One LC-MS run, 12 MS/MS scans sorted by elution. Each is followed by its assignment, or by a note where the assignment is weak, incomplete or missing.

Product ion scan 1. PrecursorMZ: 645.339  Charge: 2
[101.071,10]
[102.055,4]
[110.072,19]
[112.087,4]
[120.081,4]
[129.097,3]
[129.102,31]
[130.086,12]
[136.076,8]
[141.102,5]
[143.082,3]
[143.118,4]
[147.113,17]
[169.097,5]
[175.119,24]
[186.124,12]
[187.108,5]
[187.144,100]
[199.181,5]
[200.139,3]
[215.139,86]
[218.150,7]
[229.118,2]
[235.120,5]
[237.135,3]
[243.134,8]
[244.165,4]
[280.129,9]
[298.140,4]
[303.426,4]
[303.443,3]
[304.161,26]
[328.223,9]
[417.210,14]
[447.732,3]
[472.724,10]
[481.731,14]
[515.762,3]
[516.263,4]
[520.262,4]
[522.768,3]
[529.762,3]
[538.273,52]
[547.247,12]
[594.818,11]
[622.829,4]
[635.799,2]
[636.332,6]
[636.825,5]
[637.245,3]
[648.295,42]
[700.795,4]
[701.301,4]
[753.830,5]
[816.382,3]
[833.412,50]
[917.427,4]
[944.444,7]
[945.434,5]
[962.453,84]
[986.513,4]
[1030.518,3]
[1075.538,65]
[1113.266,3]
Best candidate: TLIEK(+57.02)TNEER
Certainty: 0.75
Other possibilities: anything else (confidence 0.25)
Precursor neutral mass: 1288.663 Da
Fragment assignments: 187.144 is a(2)+, 215.139 is b(2)+, 962.453 is y(7)+, 1075.538 is y(8)+, 538.273 is y(8)++, 833.412 is y(6)+, 648.295 is y(5)+, 304.161 is y(2)+, 175.119 is y(1)+, 417.210 is y(6)++, 481.731 is y(7)++, 547.247 is y(4)+, 594.818 is y(9)++, 472.724 is y(7)-H2O++, 328.223 is b(3)+, 243.134 is int(IE), 944.444 is y(7)-H2O+, 636.332 is p-H2O++, 945.434 is y(7)-NH3+, 636.825 is p-NH3++, 102.055 is E immonium, 986.513 is b(8)+, 112.087 is R-NH3 immonium, 529.762 is y(8)-NH3++, 816.382 is y(6)-NH3+

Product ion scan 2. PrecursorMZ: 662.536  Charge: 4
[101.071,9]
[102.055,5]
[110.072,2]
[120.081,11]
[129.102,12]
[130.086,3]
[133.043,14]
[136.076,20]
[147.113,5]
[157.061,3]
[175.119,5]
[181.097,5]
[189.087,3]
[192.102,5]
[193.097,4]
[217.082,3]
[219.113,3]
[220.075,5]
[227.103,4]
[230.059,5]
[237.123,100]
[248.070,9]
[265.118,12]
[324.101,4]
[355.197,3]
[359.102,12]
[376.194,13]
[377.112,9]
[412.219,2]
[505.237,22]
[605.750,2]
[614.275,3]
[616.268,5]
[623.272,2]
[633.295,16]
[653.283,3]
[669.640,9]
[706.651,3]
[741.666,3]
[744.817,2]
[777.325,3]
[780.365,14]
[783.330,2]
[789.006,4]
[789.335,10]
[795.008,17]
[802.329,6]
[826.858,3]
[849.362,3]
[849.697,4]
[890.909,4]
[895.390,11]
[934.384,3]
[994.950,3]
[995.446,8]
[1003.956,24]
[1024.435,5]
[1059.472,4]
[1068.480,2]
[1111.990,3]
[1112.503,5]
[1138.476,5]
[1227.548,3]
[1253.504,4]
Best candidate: TYC(+57.02)SEPEKVDK(+57.02)DNEDFQESNR
Certainty: 0.70
Other possibilities: anything else (confidence 0.30)
Precursor neutral mass: 2646.115 Da
Fragment assignments: 237.123 is a(2)+, 1003.956 is y(16)++, 505.237 is y(4)+, 136.076 is Y immonium, 795.008 is y(19)+++, 633.295 is y(5)+, 780.365 is y(6)+, 133.043 is C(cam) immonium, 376.194 is y(3)+, 359.102 is int(C(+57.02)SE-H2O), 265.118 is b(2)+, 120.081 is F immonium, 895.390 is y(7)+, 669.640 is y(16)+++, 377.112 is int(C(+57.02)SE), 101.071 is Q immonium, 248.070 is int(C(+57.02)S), 995.446 is y(16)-NH3++, 230.059 is int(C(+57.02)S-H2O), 220.075 is int(C(+57.02)S-CO), 1138.476 is y(9)+, 616.268 is y(5)-NH3+, 1024.435 is y(8)+, 102.055 is E immonium, 175.119 is y(1)+, 1253.504 is y(10)+, 849.697 is y(20)+++ isotope, 890.909 is y(14)++, 227.103 is int(EP), 1059.472 is y(17)-H2O++, 324.101 is int(YC(+57.02)), 826.858 is y(13)++, 355.197 is int(PEK), 934.384 is b(15)++, 1111.990 is y(18)++, 741.666 is y(18)+++, 994.950 is y(16)-H2O++, 777.325 is y(12)++, 217.082 is int(SE), 189.087 is int(SE-CO), 849.362 is y(20)+++, 1068.480 is y(17)++

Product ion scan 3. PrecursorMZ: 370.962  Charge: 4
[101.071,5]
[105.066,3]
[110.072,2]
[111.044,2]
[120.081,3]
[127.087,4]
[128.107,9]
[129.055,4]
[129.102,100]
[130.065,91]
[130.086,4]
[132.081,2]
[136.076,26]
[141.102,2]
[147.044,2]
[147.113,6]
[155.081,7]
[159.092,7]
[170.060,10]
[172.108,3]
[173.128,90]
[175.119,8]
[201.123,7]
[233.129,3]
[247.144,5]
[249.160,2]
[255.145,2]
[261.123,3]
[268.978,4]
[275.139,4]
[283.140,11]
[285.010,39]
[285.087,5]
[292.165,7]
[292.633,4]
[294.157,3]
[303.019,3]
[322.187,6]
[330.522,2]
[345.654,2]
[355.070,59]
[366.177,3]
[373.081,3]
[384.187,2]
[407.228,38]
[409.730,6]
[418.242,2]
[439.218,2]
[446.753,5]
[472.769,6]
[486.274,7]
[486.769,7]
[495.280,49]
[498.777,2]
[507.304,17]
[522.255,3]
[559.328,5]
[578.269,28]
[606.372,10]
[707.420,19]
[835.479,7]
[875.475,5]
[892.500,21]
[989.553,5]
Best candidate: SIYKPGQTVK(+57.02)FR
Certainty: 0.90
Modifications: carbamidomethylation on K10; Explained intensity: 39%; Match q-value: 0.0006; Precursor neutral mass: 1479.819 Da
Fragment assignments: 173.128 is a(2)+, 495.280 is y(8)++, 136.076 is Y immonium, 892.500 is y(7)+, 707.420 is y(5)+, 507.304 is y(3)+, 283.140 is int(PGQ), 606.372 is y(4)+, 175.119 is y(1)+, 201.123 is b(2)+, 486.769 is y(8)-NH3++, 835.479 is y(6)+, 486.274 is y(8)-H2O++, 322.187 is y(2)+, 409.730 is y(6)-NH3++, 446.753 is y(7)++, 559.328 is y(9)++, 101.071 is Q immonium, 989.553 is y(8)+, 120.081 is F immonium, 418.242 is y(6)++, 384.187 is int(PGQT), 330.522 is y(8)+++

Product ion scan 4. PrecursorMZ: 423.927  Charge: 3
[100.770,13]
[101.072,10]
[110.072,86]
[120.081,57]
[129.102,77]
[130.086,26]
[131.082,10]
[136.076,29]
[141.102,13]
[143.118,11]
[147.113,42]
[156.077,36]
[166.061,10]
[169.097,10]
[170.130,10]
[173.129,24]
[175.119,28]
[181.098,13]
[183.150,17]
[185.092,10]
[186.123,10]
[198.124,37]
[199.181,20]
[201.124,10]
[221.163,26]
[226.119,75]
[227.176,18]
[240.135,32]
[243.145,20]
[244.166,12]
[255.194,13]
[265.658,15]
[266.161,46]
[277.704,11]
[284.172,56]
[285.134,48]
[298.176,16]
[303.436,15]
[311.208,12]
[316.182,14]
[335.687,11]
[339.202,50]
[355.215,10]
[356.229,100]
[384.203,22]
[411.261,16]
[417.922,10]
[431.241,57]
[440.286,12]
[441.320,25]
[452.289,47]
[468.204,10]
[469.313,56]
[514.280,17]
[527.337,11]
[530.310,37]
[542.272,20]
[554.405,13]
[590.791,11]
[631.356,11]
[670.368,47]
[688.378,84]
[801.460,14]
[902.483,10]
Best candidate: (+57.02)-GKLLIGTVFHK
Certainty: 0.30
Other possibilities: GK(+57.02)LLIGTVFHK (confidence 0.30); (+57.02)-GKILIGTVFHK (confidence 0.10); anything else (confidence 0.30)
Precursor neutral mass: 1268.759 Da
Fragment assignments, taking the likeliest candidate: 356.229 is b(3)+, 110.072 is H immonium, 688.378 is y(6)+, 129.102 is y(1)-H2O+, 226.119 is b(2)-NH3+, 120.081 is F immonium, 431.241 is y(3)+, 284.172 is y(2)+, 469.313 is b(4)+, 339.202 is b(3)-NH3+, 285.134 is int(FH), 452.289 is b(4)-NH3+, 670.368 is y(6)-H2O+, 266.161 is y(2)-H2O+, 147.113 is y(1)+, 530.310 is y(4)+, 130.086 is y(1)-NH3+, 441.320 is a(4)+, 173.129 is int(TV-CO), 384.203 is int(VFH), 243.145 is b(2)+, 199.181 is int(LL-CO), 227.176 is int(LL), 265.658 is y(4)++, 316.182 is y(5)++, 801.460 is y(7)+, 311.208 is b(6)-H2O++, 631.356 is y(5)+, 335.687 is y(6)-H2O++, 201.124 is int(TV), 417.922 is p-H2O+++

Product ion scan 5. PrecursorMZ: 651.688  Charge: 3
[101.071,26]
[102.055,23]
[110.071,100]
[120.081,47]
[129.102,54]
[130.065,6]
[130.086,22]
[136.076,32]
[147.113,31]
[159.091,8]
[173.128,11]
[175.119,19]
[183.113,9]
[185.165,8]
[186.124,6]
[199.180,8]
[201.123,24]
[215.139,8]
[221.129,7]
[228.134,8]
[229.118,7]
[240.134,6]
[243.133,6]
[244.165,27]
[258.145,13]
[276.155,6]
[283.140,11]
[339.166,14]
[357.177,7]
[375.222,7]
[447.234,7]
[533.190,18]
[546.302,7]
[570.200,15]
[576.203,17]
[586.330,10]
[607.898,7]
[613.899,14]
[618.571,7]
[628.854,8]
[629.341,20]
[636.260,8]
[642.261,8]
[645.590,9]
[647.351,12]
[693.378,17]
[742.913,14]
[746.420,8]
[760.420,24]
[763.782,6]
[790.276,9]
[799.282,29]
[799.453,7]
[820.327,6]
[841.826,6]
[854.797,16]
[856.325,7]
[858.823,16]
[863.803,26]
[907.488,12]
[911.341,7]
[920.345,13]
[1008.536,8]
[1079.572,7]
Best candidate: NK(+57.02)FVTVQATFGTQVVEK
Certainty: 0.50
Other possibilities: (+57.02)-NKFVTVQATFGTQVVEK (confidence 0.25); anything else (confidence 0.25)
Precursor neutral mass: 1952.042 Da
Fragment assignments, taking the likeliest candidate: 129.102 is y(1)-H2O+, 120.081 is F immonium, 147.113 is y(1)+, 101.071 is Q immonium, 760.420 is y(7)+, 102.055 is E immonium, 130.086 is y(1)-NH3+, 629.341 is b(5)-H2O+, 258.145 is y(2)-H2O+, 907.488 is y(8)+, 647.351 is b(5)+, 283.140 is b(2)-NH3+, 1008.536 is y(9)+, 746.420 is b(6)+, 447.234 is b(3)+, 546.302 is b(4)+, 375.222 is y(3)+, 1079.572 is y(10)+, 276.155 is y(2)+

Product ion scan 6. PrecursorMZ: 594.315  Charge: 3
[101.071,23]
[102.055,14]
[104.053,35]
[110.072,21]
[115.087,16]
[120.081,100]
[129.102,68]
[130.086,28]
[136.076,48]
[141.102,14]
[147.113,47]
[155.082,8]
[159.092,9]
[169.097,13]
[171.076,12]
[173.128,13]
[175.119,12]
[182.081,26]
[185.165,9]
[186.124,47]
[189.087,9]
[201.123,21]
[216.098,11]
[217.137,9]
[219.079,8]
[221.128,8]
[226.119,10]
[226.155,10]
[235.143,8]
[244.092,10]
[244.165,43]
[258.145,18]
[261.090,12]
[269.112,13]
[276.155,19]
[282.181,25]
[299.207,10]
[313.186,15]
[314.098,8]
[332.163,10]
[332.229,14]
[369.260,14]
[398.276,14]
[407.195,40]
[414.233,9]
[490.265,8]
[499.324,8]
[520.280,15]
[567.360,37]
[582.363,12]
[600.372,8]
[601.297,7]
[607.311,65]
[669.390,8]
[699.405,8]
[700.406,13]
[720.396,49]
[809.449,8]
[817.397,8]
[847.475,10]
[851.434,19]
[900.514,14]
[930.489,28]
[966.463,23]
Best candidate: IK(+57.02)VTTSQDMLSIMEK
Certainty: 0.30
Other possibilities: (+57.02)-IKVTTSQDMLSIMEK (confidence 0.10); anything else (confidence 0.60)
Precursor neutral mass: 1779.923 Da
Fragment assignments, taking the likeliest candidate: 129.102 is y(1)-H2O+, 607.311 is y(5)+, 720.396 is y(6)+, 147.113 is y(1)+, 407.195 is y(3)+, 104.053 is M immonium, 130.086 is y(1)-NH3+, 930.489 is b(8)+, 282.181 is b(2)-NH3+, 101.071 is Q immonium, 966.463 is y(8)+, 851.434 is y(7)+, 276.155 is y(2)+, 258.145 is y(2)-H2O+, 520.280 is y(4)+, 102.055 is E immonium, 141.102 is b(2)-H2O++, 398.276 is b(3)+, 582.363 is b(5)-H2O+, 299.207 is b(2)+, 332.163 is int(MLS), 499.324 is b(4)+, 600.372 is b(5)+, 669.390 is b(6)-H2O+

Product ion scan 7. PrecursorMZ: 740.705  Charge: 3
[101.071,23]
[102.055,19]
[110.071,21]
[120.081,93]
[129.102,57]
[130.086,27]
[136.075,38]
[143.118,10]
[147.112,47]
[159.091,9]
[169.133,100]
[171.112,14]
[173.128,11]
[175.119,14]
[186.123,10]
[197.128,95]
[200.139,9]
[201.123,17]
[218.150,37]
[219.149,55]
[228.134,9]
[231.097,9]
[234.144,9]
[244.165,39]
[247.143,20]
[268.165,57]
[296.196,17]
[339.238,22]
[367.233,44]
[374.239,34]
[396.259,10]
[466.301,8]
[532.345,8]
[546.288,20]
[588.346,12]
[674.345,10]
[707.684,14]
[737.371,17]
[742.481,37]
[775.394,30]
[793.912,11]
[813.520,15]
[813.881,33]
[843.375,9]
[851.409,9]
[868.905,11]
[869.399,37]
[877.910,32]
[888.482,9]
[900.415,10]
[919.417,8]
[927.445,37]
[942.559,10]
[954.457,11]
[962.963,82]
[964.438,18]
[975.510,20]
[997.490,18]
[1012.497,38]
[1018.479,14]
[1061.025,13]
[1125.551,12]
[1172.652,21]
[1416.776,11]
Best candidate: VPVAVQGEDTVQSLTQGDGVAK and a sodium ion in place of a proton (+21.982 Da), position not fixed by the fragments
Certainty: 0.90
Precursor neutral mass: 2219.093 Da
Fragment assignments: 169.133 is a(2)+, 197.128 is b(2)+, 962.963 is y(19)++, 268.165 is int(PVA), 129.102 is y(1)-H2O+, 147.112 is y(1)+, 367.233 is b(4)+, 1012.497 is y(20)++, 218.150 is y(2)+, 869.399 is y(17)-NH3++, 927.445 is y(18)++, 374.239 is y(4)+, 813.881 is y(16)++, 877.910 is y(17)++, 775.394 is y(8)+, 130.086 is y(1)-NH3+, 101.071 is Q immonium, 339.238 is a(4)+, 546.288 is y(6)+, 975.510 is y(10)+, 296.196 is b(3)+, 201.123 is y(2)-NH3+, 707.684 is y(21)+++, 171.112 is int(VA), 1018.479 is b(10)+, 1061.025 is y(21)++, 954.457 is y(19)-NH3++, 868.905 is y(17)-H2O++, 143.118 is int(VA-CO), 674.345 is y(7)+, 200.139 is y(2)-H2O+, 228.134 is int(VQ), 888.482 is y(9)+, 466.301 is b(5)+

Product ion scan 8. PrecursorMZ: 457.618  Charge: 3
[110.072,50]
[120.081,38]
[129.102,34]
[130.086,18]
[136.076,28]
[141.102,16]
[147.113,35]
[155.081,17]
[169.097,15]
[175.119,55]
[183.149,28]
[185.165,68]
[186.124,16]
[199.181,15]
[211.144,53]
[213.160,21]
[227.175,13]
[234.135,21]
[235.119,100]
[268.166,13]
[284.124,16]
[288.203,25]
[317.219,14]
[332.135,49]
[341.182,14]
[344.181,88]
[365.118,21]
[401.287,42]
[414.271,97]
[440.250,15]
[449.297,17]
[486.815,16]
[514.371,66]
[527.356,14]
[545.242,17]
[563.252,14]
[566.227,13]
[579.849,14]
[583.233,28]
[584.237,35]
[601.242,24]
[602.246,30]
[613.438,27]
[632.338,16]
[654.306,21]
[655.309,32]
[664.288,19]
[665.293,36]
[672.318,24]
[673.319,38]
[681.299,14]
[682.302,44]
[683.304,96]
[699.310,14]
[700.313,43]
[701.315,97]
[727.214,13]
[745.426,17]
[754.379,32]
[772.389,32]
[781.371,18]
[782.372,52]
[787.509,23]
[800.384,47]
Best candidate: VLADK(+57.02)FIIPGLK
Certainty: 0.75
Other possibilities: anything else (confidence 0.25)
Precursor neutral mass: 1369.832 Da
Fragment assignments: 414.271 is y(4)+, 185.165 is a(2)+, 120.081 is F immonium, 147.113 is y(1)+, 129.102 is y(1)-H2O+, 787.509 is y(7)+, 213.160 is b(2)+, 130.086 is y(1)-NH3+, 486.815 is y(8)++, 527.356 is y(5)+, 579.849 is y(10)++, 317.219 is y(3)+

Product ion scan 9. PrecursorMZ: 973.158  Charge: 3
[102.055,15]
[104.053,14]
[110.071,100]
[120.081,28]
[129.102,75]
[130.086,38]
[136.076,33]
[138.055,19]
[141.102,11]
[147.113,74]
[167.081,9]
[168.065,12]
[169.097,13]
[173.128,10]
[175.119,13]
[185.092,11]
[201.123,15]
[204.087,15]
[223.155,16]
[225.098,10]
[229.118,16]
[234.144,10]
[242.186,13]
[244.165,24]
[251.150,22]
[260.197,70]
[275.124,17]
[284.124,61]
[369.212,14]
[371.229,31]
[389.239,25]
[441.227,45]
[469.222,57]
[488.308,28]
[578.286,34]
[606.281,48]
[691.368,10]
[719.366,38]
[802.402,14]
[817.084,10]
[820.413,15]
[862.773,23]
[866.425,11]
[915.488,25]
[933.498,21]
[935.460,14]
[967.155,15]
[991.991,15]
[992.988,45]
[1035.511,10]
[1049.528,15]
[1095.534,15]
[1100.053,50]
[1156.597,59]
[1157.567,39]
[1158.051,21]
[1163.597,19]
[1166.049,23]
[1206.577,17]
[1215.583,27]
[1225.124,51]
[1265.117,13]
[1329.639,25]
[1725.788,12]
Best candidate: MSLHHLTIPYFRDEELSC(+57.02)TVVELK
Certainty: 0.99
Modifications: carbamidomethylation on C18; Explained intensity: 79%; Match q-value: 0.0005; Precursor neutral mass: 2916.452 Da; Cleavage: one end was not made by the enzyme
Fragment assignments: 110.071 is H immonium, 129.102 is y(1)-H2O+, 147.113 is y(1)+, 260.197 is y(2)+, 1156.597 is y(19)++, 469.222 is b(4)+, 1225.124 is y(20)++, 1100.053 is y(18)++, 606.281 is b(5)+, 992.988 is y(16)++, 441.227 is a(4)+, 130.086 is y(1)-NH3+, 719.366 is b(6)+, 578.286 is a(5)+, 136.076 is Y immonium, 371.229 is y(3)-H2O+, 120.081 is F immonium, 488.308 is y(4)+, 1215.583 is b(20)++, 1329.639 is b(22)++, 389.239 is y(3)+, 915.488 is b(8)-H2O+, 862.773 is y(21)+++, 1166.049 is b(19)++, 251.150 is int(LH), 933.498 is b(8)+, 275.124 is int(HH), 1206.577 is b(20)-H2O++, 223.155 is int(LH-CO), 229.118 is int(VE), 967.155 is p-H2O+++, 201.123 is int(SL), 102.055 is E immonium, 820.413 is b(7)+, 1049.528 is y(17)++, 991.991 is b(16)++, 104.053 is M immonium, 802.402 is b(7)-H2O+, 935.460 is b(15)++, 1265.117 is b(21)++, 242.186 is y(2)-H2O+, 691.368 is a(6)+, 1035.511 is b(17)++, 173.128 is int(SL-CO)

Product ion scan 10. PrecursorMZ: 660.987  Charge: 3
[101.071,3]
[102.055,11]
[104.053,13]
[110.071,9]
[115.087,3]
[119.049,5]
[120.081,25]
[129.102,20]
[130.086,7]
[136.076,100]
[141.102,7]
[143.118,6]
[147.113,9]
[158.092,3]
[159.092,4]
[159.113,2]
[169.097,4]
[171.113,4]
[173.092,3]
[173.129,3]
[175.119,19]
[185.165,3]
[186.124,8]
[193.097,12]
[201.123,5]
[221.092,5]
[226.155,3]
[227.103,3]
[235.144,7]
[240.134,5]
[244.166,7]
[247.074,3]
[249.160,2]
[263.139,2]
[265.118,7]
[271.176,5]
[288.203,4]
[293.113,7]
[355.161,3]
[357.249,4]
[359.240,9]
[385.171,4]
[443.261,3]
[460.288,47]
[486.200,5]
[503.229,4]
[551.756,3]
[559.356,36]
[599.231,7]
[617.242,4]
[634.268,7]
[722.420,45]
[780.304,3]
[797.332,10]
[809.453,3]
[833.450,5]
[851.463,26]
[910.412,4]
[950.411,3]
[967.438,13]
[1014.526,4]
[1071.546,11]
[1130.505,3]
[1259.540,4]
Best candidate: MDAK(+57.02)MYLGYEYVTAIR
Certainty: 0.70
Other possibilities: anything else (confidence 0.30)
Precursor neutral mass: 1979.939 Da
Fragment assignments: 136.076 is Y immonium, 460.288 is y(4)+, 722.420 is y(6)+, 559.356 is y(5)+, 851.463 is y(7)+, 175.119 is y(1)+, 104.053 is M immonium, 967.438 is b(8)+, 193.097 is int(GY-CO), 1071.546 is y(9)+, 102.055 is E immonium, 797.332 is b(6)+, 359.240 is y(3)+, 235.144 is int(YV-CO), 265.118 is int(YE-CO), 634.268 is b(5)+, 293.113 is int(YE), 143.118 is int(LG-CO), 271.176 is y(2)-NH3+, 833.450 is y(7)-H2O+, 486.200 is b(4)-NH3+, 221.092 is int(GY), 201.123 is int(VT), 288.203 is y(2)+, 503.229 is b(4)+, 1014.526 is y(8)+, 910.412 is b(7)+, 1259.540 is b(10)+, 617.242 is b(5)-NH3+, 171.113 is int(LG), 780.304 is b(6)-NH3+, 158.092 is y(1)-NH3+, 247.074 is b(2)+, 950.411 is b(8)-NH3+, 173.129 is int(VT-CO), 1130.505 is b(9)+, 173.092 is int(TA), 443.261 is y(4)-NH3+, 263.139 is int(YV)

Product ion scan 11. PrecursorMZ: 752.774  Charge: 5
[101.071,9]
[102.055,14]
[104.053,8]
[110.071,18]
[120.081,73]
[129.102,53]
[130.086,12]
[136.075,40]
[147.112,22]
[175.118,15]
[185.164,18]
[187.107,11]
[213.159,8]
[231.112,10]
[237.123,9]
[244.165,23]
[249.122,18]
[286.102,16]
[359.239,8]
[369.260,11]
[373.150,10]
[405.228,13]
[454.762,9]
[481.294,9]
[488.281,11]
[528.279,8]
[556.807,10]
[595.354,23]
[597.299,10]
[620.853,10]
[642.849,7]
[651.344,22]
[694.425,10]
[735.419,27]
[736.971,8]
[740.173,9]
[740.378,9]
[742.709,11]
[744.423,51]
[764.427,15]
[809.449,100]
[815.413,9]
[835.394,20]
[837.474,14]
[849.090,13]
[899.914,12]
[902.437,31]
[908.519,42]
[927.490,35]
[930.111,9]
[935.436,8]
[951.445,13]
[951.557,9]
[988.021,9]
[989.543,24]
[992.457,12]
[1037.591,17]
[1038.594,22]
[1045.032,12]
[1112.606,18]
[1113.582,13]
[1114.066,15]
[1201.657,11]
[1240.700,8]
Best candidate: LVRPEVDVM(+15.99)C(+57.02)TAFHDNEETFLKK(+57.02)YLYEIAR
Certainty: 0.85
Other possibilities: anything else (confidence 0.15)
Modifications: oxidation on M9, carbamidomethylation on C10 and carbamidomethylation on K23; Explained intensity: 57%; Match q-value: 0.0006; Precursor neutral mass: 3758.834 Da
Fragment assignments: 809.449 is b(7)+, 120.081 is F immonium, 908.519 is b(8)+, 136.075 is Y immonium, 927.490 is y(7)+, 902.437 is y(21)+++, 595.354 is b(5)+, 651.344 is y(5)+, 110.071 is H immonium, 185.164 is a(2)+, 1112.606 is y(8)+, 249.122 is int(TF), 175.118 is y(1)+, 764.427 is y(6)+, 102.055 is E immonium, 951.445 is y(22)+++, 849.090 is y(20)+++, 405.228 is b(7)++, 1045.032 is y(16)++, 742.709 is y(17)+++, 369.260 is b(3)+, 488.281 is y(4)+, 556.807 is y(8)++, 231.112 is int(TF-H2O), 620.853 is y(9)++, 694.425 is b(6)+, 454.762 is b(8)++, 815.413 is y(19)+++, 213.159 is b(2)+, 104.053 is M immonium, 528.279 is b(9)++, 359.239 is y(3)+, 1240.700 is y(9)+

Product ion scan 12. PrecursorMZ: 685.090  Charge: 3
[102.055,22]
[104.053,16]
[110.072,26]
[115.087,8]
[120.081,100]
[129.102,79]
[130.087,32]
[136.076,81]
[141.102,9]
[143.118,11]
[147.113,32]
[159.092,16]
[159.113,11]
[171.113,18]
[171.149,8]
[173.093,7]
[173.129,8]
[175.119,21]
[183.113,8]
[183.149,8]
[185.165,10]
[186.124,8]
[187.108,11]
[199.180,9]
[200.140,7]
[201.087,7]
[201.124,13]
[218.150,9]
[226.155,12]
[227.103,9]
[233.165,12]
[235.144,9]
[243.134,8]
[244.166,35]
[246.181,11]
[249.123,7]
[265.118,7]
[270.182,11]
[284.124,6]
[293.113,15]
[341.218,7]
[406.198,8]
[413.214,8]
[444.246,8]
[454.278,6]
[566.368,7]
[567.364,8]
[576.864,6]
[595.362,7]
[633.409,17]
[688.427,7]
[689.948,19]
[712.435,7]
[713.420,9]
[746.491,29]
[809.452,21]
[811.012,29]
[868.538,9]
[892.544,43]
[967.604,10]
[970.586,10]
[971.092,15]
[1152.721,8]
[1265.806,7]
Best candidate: LGVYELLLK(+57.02)VRPQQLVK
Certainty: 0.90
Modifications: carbamidomethylation on K9; Explained intensity: 57%; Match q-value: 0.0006; Precursor neutral mass: 2052.248 Da
Fragment assignments: 136.076 is Y immonium, 129.102 is y(1)-H2O+, 892.544 is y(14)++, 244.166 is y(4)++, 147.113 is y(1)+, 130.087 is y(1)-NH3+, 811.012 is y(13)++, 746.491 is y(12)++, 102.055 is E immonium, 689.948 is y(11)++, 171.113 is b(2)+, 633.409 is y(10)++, 293.113 is int(YE), 971.092 is y(16)++ isotope, 270.182 is b(3)+, 143.118 is a(2)+, 246.181 is y(2)+, 970.586 is y(16)++, 967.604 is y(8)+, 868.538 is y(7)+, 406.198 is int(YEL), 243.134 is int(EL), 1152.721 is y(9)+, 1265.806 is y(10)+, 595.362 is y(14)+++, 341.218 is int(QLV), 712.435 is y(6)+, 265.118 is int(YE-CO), 576.864 is y(9)++

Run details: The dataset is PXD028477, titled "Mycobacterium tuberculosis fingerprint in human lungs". Species listed for the study: Homo sapiens and Mycobacterium tuberculosis H37Rv. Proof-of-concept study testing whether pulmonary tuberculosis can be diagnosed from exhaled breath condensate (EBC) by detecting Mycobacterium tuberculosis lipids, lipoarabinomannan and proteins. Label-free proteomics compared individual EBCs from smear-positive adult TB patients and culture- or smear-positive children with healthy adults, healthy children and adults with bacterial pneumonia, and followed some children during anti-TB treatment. Sample conditions: material: exhaled breath condensate; extract: total protein, trypsin digest. Protease for the digest: trypsin. Mass spectrometer used: Q Exactive HF-X.